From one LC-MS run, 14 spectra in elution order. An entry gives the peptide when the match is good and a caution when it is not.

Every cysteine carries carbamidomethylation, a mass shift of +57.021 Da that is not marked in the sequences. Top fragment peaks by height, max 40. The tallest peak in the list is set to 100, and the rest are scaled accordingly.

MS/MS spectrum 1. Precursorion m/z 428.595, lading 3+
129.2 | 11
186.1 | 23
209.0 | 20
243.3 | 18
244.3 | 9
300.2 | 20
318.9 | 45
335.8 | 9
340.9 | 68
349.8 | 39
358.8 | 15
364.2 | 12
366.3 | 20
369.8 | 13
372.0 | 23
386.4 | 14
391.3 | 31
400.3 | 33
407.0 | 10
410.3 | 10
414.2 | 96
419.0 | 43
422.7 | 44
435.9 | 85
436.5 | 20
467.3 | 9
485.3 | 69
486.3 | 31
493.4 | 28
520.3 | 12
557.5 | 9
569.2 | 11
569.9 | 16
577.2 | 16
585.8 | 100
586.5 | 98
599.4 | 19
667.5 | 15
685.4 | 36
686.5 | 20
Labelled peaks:
ion	m/z
y5²⁺	243.3
b6²⁺	300.2
b10³⁺	318.9
b7-H2O²⁺	340.9
b7²⁺	349.8
y12³⁺ or b8-H2O²⁺	391.3
b8²⁺	400.3
b4	414.2
p-H2O³⁺	422.7
y9²⁺	435.9
y5-H2O	467.3
y5	485.3
y10²⁺	493.4
y11²⁺	557.5
y12²⁺	585.8
b6	599.4
y7	685.4
y7 M+1	686.5
Proposed peptide: LGKN(deam)GKVTPGIAK (98%)
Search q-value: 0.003
Protein's organism: Lactiplantibacillus plantarum

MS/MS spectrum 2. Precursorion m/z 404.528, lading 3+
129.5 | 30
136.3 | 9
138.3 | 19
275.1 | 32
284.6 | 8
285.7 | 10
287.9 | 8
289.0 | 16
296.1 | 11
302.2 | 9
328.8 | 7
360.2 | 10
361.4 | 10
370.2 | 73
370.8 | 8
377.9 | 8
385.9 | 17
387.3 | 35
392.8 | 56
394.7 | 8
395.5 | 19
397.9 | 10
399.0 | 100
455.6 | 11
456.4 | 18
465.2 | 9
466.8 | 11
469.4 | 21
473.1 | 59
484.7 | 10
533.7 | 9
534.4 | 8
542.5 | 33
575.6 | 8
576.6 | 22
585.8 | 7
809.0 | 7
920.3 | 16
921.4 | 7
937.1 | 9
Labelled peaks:
ion	m/z
y2²⁺	138.3
y2	275.1
y6³⁺	285.7
y4²⁺	289.0
y5-H2O²⁺	361.4
y5²⁺	370.2
b7²⁺	469.4
b4	473.1
y7²⁺	484.7
y8²⁺	542.5
b7	937.1
Proposed peptide: KN(deam)NDYWDKK (90%); or KNN(deam)DYWDKK (10%)
These differ only in where the modification sits.
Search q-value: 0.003
Protein's organism: Lactiplantibacillus plantarum

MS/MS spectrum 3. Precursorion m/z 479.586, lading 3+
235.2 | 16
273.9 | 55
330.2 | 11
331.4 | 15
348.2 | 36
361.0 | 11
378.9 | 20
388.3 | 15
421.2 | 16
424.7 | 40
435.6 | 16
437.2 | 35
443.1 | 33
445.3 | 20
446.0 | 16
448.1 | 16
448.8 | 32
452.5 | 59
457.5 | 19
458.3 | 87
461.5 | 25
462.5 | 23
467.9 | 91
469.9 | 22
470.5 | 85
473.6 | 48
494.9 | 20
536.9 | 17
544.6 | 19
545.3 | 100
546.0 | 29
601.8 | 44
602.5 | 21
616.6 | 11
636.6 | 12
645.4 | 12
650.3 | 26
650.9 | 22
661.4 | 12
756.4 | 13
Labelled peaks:
ion	m/z
b6²⁺ or y6²⁺	331.4
y3	361.0
y7²⁺ or b7²⁺	388.3
b8-H2O²⁺	437.2
y8²⁺	445.3
b8²⁺	446.0
b4	448.8
p-H2O³⁺	473.6
y9²⁺	494.9
y10²⁺	545.3
y5	546.0
y11²⁺	601.8
y12²⁺ or b12²⁺	645.4
Proposed peptide: M(ox)SITVNNN(deam)GKITK (95%)
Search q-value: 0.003
Protein's organism: Lactiplantibacillus plantarum

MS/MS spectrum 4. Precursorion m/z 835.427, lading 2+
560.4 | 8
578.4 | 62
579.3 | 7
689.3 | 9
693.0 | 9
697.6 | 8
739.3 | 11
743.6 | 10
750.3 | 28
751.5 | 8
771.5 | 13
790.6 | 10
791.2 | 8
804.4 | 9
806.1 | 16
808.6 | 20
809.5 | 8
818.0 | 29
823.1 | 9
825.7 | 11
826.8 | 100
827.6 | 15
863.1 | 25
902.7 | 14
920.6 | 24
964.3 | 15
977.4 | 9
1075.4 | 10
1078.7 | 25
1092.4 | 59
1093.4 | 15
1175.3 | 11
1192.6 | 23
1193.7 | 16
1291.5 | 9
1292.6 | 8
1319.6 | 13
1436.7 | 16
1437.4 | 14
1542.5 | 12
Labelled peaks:
ion	m/z
y6-H2O	560.4
y6	578.4
y6 M+1	579.3
b6-NH3	689.3
y8	750.3
y8 M+1	751.5
y15²⁺	771.5
p-H2O²⁺	826.8
b8	920.6
y10	964.3
b9	977.4
b10-NH3	1075.4
y11	1078.7
b10	1092.4
b10 M+1	1093.4
y12	1192.6
y12 M+1	1193.7
y13	1291.5
y13 M+1	1292.6
b13-H2O	1319.6
b14	1436.7
Proposed peptide: KSYVNNTLGN(deam)GSTVSK (99%)
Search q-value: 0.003
Protein's organism: Lactiplantibacillus plantarum

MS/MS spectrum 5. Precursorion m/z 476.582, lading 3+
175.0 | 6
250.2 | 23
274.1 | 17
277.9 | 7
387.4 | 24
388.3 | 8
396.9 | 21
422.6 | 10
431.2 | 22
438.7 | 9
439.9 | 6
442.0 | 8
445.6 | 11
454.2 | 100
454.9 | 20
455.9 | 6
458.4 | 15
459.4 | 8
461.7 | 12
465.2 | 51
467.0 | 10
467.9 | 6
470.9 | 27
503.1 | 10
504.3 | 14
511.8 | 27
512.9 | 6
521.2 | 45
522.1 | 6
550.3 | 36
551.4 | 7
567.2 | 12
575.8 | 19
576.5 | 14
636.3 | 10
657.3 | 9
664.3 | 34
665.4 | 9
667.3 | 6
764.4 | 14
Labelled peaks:
ion	m/z
y1	175.0
a2	250.2
y2	274.1
b2	277.9
y3	387.4
y3 M+1	388.3
y6²⁺	396.9
y10³⁺	438.7
y7²⁺	454.2
p-H2O³⁺	470.9
b4-NH3	504.3
y8²⁺	511.8
b4 or b8²⁺	521.2
y4	550.3
y4 M+1	551.4
y9²⁺	575.8
b5	636.3
y10²⁺	657.3
y5	664.3
y5 M+1	665.4
b6	764.4
Proposed peptide: NYKN(deam)DKNYLVR (85%); or NYKNDKN(deam)YLVR (10%)
These differ only in where the modification sits.
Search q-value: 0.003
Protein's organism: Lactiplantibacillus plantarum

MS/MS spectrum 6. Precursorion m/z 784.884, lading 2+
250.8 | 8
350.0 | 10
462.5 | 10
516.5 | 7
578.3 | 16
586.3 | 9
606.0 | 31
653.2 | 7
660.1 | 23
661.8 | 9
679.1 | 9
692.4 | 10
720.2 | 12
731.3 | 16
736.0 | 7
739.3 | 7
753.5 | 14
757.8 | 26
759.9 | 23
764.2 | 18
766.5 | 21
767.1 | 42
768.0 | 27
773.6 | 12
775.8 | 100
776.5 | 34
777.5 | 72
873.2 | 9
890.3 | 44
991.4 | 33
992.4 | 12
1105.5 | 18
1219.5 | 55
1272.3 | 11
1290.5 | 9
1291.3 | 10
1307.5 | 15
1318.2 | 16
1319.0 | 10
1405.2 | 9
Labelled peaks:
ion	m/z
b3	350.0
b5	578.3
y6	606.0
b6	679.1
y7	720.2
p-H2O²⁺	775.8
y8	777.5
y9-NH3	873.2
y9	890.3
y10	991.4
y10 M+1	992.4
y11	1105.5
y12	1219.5
b13-NH3	1290.5
b13	1307.5
Proposed peptide: SYVNNTLGNGSTVS(fo)K (85%); or anything else (15%)
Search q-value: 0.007
Protein's organism: Lactiplantibacillus plantarum

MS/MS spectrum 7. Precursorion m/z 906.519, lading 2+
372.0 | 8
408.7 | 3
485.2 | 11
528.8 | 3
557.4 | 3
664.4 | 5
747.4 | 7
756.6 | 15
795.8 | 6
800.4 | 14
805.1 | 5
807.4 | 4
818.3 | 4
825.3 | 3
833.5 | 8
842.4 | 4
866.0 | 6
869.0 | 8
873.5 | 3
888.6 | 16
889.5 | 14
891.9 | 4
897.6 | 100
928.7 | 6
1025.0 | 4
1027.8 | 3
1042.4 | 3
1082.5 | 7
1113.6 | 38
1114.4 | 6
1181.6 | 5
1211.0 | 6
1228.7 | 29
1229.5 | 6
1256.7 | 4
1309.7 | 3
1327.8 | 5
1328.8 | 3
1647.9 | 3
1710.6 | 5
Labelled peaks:
ion	m/z
b4	372.0
b5	485.2
y10²⁺	528.8
y11²⁺	557.4
y13²⁺	664.4
y15-H2O²⁺	747.4
y15²⁺	756.6
y8	800.4
y16-H2O²⁺	805.1
b17²⁺	833.5
p-H2O²⁺	897.6
y11	1113.6
y11 M+1	1114.4
y12	1228.7
y12 M+1	1229.5
y13-H2O	1309.7
y13	1327.8
y13 M+1	1328.8
b17-H2O	1647.9
Proposed peptide: NADAIVN(deam)GKKPVSSLGIK (85%); or anything else (15%)
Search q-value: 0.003
Protein's organism: Lactiplantibacillus plantarum

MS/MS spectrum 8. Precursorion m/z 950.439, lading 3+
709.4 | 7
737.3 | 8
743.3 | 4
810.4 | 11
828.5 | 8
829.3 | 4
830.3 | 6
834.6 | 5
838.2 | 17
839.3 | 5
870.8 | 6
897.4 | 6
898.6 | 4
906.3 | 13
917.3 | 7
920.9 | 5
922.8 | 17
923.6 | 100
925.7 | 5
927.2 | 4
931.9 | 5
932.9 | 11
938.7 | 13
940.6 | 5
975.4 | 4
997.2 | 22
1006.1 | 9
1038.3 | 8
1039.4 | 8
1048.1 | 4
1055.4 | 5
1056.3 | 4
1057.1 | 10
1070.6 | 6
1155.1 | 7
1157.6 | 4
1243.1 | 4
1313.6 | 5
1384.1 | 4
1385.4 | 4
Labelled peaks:
ion	m/z
y7	737.3
y8	838.2
b15²⁺	870.8
b16²⁺	906.3
y19²⁺	1006.1
y10	1038.3
b19²⁺	1057.1
Proposed peptide: YVM(ox)ISQTTTNDNNNQATVTPAS(fo)GSYK (15%); or YVM(ox)ISQTTTNDNNNQATVTPASGS(fo)YK (15%); or anything else (70%)
These differ only in where the modification sits.

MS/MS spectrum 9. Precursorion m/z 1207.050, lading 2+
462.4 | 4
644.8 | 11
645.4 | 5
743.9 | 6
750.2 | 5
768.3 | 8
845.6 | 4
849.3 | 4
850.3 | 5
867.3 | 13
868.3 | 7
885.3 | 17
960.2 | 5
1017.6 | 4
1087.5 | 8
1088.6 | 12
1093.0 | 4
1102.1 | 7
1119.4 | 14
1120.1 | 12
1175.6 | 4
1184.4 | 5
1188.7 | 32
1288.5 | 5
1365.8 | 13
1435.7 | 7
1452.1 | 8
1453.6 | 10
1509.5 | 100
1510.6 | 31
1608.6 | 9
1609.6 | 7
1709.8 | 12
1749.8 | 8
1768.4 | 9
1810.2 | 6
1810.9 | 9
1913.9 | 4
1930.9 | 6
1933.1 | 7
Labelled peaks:
ion	m/z
y5	645.4
y7	845.6
b10-H2O	885.3
y9	1017.6
y10	1088.6
y22²⁺	1119.4
y11-H2O	1184.4
y12	1365.8
y14	1509.5
y14 M+1	1510.6
y15	1608.6
y15 M+1	1609.6
y16	1709.8
b19-H2O	1749.8
y17	1810.9
b20-NH3	1913.9
b20	1930.9
Proposed peptide: SSPATSATTVGSYNAGDTVYYN(deam)GK at M+1 (90%)
Protein's organism: Lactiplantibacillus plantarum

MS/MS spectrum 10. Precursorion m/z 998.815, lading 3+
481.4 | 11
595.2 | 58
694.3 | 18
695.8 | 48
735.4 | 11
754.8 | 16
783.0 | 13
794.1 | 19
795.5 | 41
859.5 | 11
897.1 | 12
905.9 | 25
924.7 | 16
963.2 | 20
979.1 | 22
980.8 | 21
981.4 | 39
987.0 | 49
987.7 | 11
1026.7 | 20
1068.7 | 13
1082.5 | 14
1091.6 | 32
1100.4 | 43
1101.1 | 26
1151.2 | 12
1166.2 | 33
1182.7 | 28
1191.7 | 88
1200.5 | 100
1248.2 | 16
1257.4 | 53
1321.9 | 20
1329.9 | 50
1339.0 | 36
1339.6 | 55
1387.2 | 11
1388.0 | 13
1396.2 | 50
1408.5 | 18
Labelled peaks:
ion	m/z
y4	481.4
y5	595.2
y6	694.3
b14-H2O²⁺	695.8
y14-H2O²⁺	735.4
b15²⁺	754.8
b16²⁺	783.0
y15²⁺	794.1
y7	795.5
b18-H2O²⁺	905.9
y9	981.4
y19²⁺	987.0
b22-H2O²⁺	1091.6
b22²⁺	1100.4
b23²⁺	1151.2
b24-H2O²⁺	1191.7
b24²⁺	1200.5
b25²⁺	1257.4
b26²⁺	1339.0
b27-H2O²⁺	1387.2
b27²⁺	1396.2
b14	1408.5
Proposed peptide: TTTIHNAPDATS(fo)AVVGTYNAGETVNYNGK (55%); or TTTIHNAPDAT(fo)SAVVGTYNAGETVNYNGK (10%); or T(fo)TTIHNAPDATSAVVGTYNAGETVNYNGK (10%); or TT(fo)TIHNAPDATSAVVGTYNAGETVNYNGK (10%); or anything else (15%)
These differ only in where the modification sits.

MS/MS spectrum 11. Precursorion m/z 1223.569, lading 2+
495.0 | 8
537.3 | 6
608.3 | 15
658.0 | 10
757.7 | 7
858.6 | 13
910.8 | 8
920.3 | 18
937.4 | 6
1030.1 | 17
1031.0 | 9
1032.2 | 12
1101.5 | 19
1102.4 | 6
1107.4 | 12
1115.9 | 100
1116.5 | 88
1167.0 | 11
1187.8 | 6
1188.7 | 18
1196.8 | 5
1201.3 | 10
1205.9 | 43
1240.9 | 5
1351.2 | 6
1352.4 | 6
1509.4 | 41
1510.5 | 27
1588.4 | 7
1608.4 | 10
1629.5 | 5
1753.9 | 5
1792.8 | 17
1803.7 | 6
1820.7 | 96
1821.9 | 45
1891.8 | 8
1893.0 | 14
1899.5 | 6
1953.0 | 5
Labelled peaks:
ion	m/z
y4	495.0
b6-H2O	537.3
b7-H2O	608.3
y5	658.0
y17²⁺	910.8
b10-NH3	920.3
y9	1030.1
y9 M+1	1031.0
y20²⁺	1032.2
y10	1101.5
y10 M+1	1102.4
y22²⁺	1115.9
y23²⁺	1167.0
y12	1351.2
y14	1509.4
y14 M+1	1510.5
b17	1588.4
y15	1608.4
y17-NH3	1803.7
y17	1820.7
y17 M+1	1821.9
y18	1891.8
Proposed peptide: NTPAGNAPS(fo)VGTYSAGDTVYYNAK (85%); or anything else (15%)
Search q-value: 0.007
Protein's organism: Lactiplantibacillus plantarum

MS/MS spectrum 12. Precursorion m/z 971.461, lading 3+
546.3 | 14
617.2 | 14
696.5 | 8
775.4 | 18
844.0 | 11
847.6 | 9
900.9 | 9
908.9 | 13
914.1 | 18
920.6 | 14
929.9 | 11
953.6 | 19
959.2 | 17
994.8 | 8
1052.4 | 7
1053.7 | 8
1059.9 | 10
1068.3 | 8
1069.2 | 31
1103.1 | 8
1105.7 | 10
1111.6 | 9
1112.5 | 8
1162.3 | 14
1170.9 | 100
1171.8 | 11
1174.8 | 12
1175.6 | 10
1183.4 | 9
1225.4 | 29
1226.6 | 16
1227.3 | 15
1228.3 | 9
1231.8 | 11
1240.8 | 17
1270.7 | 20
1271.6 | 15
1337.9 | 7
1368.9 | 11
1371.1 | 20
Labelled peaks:
ion	m/z
y4	546.3
y5 or b6-NH3	617.2
y7	775.4
y24³⁺	914.1
y17²⁺ or b17²⁺	929.9
b19²⁺	1069.2
b22²⁺	1183.4
b23-H2O²⁺	1231.8
b23²⁺	1240.8
y12	1337.9
Proposed peptide: N(deam)GQYIGKYQLSASYLNGDYSAANQER at M+1 (35%); or NGQYIGKYQLSASYLN(deam)GDYSAAN(deam)QER (15%); or NGQYIGKYQLSASYLN(deam)GDYSAANQ(deam)ER (5%); or anything else (45%)

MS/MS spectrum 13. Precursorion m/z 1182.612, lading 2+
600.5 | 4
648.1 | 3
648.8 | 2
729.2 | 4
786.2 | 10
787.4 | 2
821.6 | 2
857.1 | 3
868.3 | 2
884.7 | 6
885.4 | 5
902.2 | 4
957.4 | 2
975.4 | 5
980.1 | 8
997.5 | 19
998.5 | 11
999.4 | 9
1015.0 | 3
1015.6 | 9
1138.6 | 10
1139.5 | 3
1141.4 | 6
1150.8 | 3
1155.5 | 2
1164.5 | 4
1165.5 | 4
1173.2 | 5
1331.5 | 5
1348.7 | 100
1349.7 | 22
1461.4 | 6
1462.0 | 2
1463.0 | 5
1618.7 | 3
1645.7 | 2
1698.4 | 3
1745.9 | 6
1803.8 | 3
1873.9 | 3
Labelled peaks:
ion	m/z
b6-NH3	729.2
b7-NH3	786.2
b7-NH3 M+1	787.4
b8-NH3	885.4
b8	902.2
y9-H2O	957.4
y9	975.4
b9-H2O	997.5
b9	1015.6
y10	1138.6
y10 M+1	1139.5
p-H2O²⁺	1173.2
y12	1348.7
y12 M+1	1349.7
y16	1745.9
b17	1873.9
Proposed peptide: QLM(ox)NDQGVIPIYQQASATLTR at M+1 (90%)
Protein's organism: Lactiplantibacillus plantarum

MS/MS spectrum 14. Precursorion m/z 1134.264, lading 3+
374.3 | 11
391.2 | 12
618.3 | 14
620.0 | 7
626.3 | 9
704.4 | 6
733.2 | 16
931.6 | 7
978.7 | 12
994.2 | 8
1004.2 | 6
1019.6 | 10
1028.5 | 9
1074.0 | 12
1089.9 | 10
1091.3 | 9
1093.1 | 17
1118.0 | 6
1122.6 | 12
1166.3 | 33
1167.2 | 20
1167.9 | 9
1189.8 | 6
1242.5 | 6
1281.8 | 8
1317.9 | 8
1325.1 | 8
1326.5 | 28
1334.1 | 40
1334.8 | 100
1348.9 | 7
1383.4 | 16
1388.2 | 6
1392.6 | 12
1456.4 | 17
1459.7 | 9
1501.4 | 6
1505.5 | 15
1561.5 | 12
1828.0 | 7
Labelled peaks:
ion	m/z
y3	374.3
b3	391.2
b5	618.3
y6	704.4
b6	733.2
y9	1019.6
y29-H2O³⁺	1074.0
b20²⁺	1118.0
y10	1166.3
y10 M+1	1167.2
y11	1281.8
y24²⁺	1334.8
b24²⁺	1348.9
b25²⁺ or y25²⁺	1392.6
y26²⁺	1456.4
b27-H2O²⁺ or y27²⁺	1505.5
Proposed peptide: YQVVKDPSTGLN(deam)LFNSNKLDFTTLSNEQVK (25%); or YQVVKDPSTGLNLFNSN(deam)KLDFTTLSNEQVK (25%); or YQVVKDPSTGLNLFN(deam)SNKLDFTTLSNEQVK (25%); or YQVVKDPSTGLNLFNSNKLDFTTLSNEQVK at M+1 (5%); or anything else (20%)

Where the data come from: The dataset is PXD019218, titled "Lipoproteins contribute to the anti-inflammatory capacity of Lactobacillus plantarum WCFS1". organism=Lactiplantibacillus plantarum WCFS1. Lactobacillus plantarum WCFS1 wild type and its lgt (prolipoprotein diacylglyceryl transferase) deletion mutant were compared by proteomics of culture supernatant proteins. The aim was to see how loss of lipoprotein acylation changes the secreted proteins, including release of lipoproteins. Recorded for this sample: strain: WCFS1; material: culture supernatant proteins; medium: chemically defined medium; extract: TCA precipitation, SDS-PAGE gel slices; genotype: lgt deletion mutant; fraction: gel slice 2. For digestion, trypsin was used. MS2 spectra: CID, acquired on LTQ Orbitrap. Expect fragment mass errors of up to 0.5 m/z.